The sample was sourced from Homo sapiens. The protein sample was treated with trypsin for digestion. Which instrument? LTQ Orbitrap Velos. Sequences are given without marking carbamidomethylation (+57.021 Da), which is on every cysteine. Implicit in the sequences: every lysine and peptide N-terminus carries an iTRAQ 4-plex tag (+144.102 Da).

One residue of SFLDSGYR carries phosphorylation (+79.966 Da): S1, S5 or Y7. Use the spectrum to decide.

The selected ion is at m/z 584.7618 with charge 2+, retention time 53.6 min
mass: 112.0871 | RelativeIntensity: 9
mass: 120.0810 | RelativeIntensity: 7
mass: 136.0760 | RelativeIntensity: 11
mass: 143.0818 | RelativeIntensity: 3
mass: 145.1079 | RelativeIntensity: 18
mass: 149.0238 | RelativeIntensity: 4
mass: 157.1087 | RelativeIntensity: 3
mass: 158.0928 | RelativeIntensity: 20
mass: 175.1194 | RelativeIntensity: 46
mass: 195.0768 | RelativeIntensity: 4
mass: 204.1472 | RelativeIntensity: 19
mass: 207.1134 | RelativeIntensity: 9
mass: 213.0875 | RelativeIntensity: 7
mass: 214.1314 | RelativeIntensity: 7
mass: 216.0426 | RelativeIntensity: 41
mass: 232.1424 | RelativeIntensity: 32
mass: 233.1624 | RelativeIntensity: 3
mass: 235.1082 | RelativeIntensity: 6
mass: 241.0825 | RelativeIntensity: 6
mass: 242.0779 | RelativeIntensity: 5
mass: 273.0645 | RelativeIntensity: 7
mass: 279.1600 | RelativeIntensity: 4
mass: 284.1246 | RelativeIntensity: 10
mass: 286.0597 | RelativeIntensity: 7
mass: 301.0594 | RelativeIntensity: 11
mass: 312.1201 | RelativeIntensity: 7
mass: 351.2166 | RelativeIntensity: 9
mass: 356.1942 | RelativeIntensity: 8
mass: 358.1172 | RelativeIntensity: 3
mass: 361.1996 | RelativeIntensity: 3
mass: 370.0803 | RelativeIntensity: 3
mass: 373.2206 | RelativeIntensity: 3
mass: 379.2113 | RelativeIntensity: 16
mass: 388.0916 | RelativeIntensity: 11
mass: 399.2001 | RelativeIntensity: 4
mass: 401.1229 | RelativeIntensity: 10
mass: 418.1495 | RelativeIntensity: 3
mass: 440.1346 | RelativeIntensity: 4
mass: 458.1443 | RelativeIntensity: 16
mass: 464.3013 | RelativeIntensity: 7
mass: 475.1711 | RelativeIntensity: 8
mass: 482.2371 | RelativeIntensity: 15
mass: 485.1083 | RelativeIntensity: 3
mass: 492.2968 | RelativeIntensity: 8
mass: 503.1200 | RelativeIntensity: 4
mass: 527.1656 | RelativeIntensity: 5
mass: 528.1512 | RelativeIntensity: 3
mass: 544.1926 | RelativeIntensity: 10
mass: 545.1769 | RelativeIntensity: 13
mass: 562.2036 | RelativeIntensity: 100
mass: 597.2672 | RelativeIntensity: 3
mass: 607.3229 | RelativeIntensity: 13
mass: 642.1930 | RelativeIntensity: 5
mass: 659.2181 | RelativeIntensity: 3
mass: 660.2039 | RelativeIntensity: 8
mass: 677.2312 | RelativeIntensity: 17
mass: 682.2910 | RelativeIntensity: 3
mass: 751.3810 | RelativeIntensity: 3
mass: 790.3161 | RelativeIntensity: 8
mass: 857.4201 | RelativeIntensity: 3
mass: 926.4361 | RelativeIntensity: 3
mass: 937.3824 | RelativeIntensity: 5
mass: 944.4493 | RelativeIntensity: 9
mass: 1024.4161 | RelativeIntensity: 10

Looking at y2 at 418.1495, y3 at 475.1711 and b6 at 751.3810, the match is with Y7, not with S5. Modification at Y7 explains b1 at 232.1424, y4 at 562.2036 and y5 at 677.2312; modification at S1 does not. The modification is located at Y7, i.e. SFLDSGY(+79.97)R.

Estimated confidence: confident, 99%
Interpreted peaks: 112.0871 (imm. R-NH3), 120.0810 (imm. F), 136.0760 (imm. Y), 145.1079 (whole tag), 157.1087 (y1-H2O), 158.0928 (y1-NH3), 175.1194 (y1), 204.1472 (a1), 216.0426 (imm. Y(ph)), 232.1424 (b1), 273.0645 (internal-GY(+79.97)-CO), 301.0594 (internal-GY(+79.97)), 351.2166 (a2), 361.1996 (b2-H2O), 370.0803 (internal-SGY(+79.97)-H2O), 379.2113 (b2), 388.0916 (internal-SGY(+79.97)), 401.1229 (y2-NH3), 418.1495 (y2), 458.1443 (y3-NH3), 464.3013 (a3), 475.1711 (y3), 492.2968 (b3), 503.1200 (internal-DSGY(+79.97)), 544.1926 (y4-H2O), 545.1769 (y4-NH3), 562.2036 (y4), 607.3229 (b4), 659.2181 (y5-H2O), 660.2039 (y5-NH3), 677.2312 (y5), 751.3810 (b6), 790.3161 (y6), 937.3824 (y7)